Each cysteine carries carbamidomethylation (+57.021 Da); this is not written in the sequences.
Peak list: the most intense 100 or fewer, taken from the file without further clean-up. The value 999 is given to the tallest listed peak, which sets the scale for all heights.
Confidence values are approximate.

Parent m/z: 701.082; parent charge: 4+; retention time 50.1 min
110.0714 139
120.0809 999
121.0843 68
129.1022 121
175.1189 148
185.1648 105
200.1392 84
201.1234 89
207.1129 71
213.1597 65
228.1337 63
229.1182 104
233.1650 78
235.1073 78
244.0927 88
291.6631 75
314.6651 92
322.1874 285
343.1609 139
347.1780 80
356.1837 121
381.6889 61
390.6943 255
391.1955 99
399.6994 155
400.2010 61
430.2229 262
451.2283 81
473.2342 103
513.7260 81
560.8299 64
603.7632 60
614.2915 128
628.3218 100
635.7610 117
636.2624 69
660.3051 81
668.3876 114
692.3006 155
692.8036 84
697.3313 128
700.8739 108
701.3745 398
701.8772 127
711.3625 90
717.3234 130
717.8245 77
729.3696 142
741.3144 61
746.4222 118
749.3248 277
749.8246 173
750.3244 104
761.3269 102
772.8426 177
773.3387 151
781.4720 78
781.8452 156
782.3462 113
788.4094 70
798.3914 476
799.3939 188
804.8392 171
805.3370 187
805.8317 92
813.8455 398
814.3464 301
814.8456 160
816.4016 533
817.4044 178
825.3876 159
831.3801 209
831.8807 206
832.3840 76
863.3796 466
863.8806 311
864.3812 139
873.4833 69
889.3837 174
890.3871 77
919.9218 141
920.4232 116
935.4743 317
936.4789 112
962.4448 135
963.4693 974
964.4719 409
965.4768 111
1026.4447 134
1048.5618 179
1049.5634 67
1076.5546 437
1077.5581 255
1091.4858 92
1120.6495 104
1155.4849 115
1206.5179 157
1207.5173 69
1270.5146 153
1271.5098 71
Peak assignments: y1 at 175.1189 | y2 at 322.1874 | y3 at 451.2283 | y4 at 614.2915 | y5 at 761.3269 | y6 at 889.3837 | y7 at 1026.4447 | y7++ at 513.7260 | y8 at 1155.4849 | y9 at 1270.5146 | y9++ at 635.7610 | y10++ at 692.3006 | y11++ at 749.3248 | y12++ at 813.8455 | y13++ at 863.3796 | y14++ at 919.9218 | b3 at 430.2229 | b5 at 628.3218 | b5++ at 314.6651 | b6 at 729.3696 | b7 at 816.4016 | b8 at 963.4693 | b9 at 1076.5546 | y5-CH4SO at 697.3313 | y6-CH4SO at 825.3876 | y7-CH4SO at 962.4448 | y8-CH4SO at 1091.4858 | y9-CH4SO at 1206.5179 | y9-CH4SO++ at 603.7632 | y10-CH4SO++ at 660.3051 | y11-CH4SO++ at 717.3234 | y12-CH4SO++ at 781.8452 | y12-H2O++ at 804.8392 | y12-NH3++ at 805.3370 | y13-CH4SO++ at 831.3801 | b6-H2O at 711.3625 | b6-H2O++ at 356.1837 | b7-H2O at 798.3914 | b7-H2O++ at 399.6994 | b8-H2O++ at 473.2342 | a6 at 701.3745 | a7 at 788.4094 | a8 at 935.4743 | a9 at 1048.5618 | int(LV-CO) at 185.1648 | int(NL-CO) at 200.1392 | int(VE-CO) at 201.1234 | int(SF-CO) at 207.1129 | int(LV) at 213.1597 | int(NL) at 228.1337 | int(VE) at 229.1182 | int(SF) at 235.1073 | int(EN) at 244.0927 | int(VEN) at 343.1609 | immonium H at 110.0714 | immonium F at 120.0809 | immonium F isotope at 121.0843 | b7-H2O++ isotope at 400.2010 | y9++ isotope at 636.2624 | y10++ isotope at 692.8036 | y11-CH4SO++ isotope at 717.8245 | y11++ isotope at 749.8246 | y11++ 2nd isotope at 750.3244 | y12-CH4SO++ isotope at 782.3462 | b7-H2O isotope at 799.3939 | y12-NH3++ isotope at 805.8317 | y12++ isotope at 814.3464 | y12++ 2nd isotope at 814.8456 | b7 isotope at 817.4044 | y13-CH4SO++ isotope at 831.8807 | y13-CH4SO++ 2nd isotope at 832.3840 | y13++ isotope at 863.8806 | y13++ 2nd isotope at 864.3812 | y6 isotope at 890.3871 | y14++ isotope at 920.4232 | a8 isotope at 936.4789 | b8 isotope at 964.4719 | b8 2nd isotope at 965.4768 | a9 isotope at 1049.5634 | b9 isotope at 1077.5581 | y9-CH4SO isotope at 1207.5173 | y9 isotope at 1271.5098
Likeliest peptide: RLCPTTSFLVENLDEHQM(ox)YEFR
Certainty: very strong, 99%
Share of listed intensity explained: 88%
Protein: Titin (TTN, Q8WZ42)
Precursor neutral mass: 2800.299 Da

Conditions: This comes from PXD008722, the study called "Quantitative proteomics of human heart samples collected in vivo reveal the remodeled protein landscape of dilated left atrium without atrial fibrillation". The sample was taken from Homo sapiens. Sample details: material: right atrium biopsy; clinical group: mitral valve regurgitation; fraction: 7. Protease: trypsin. MS2 spectra: HCD, acquired on Q Exactive.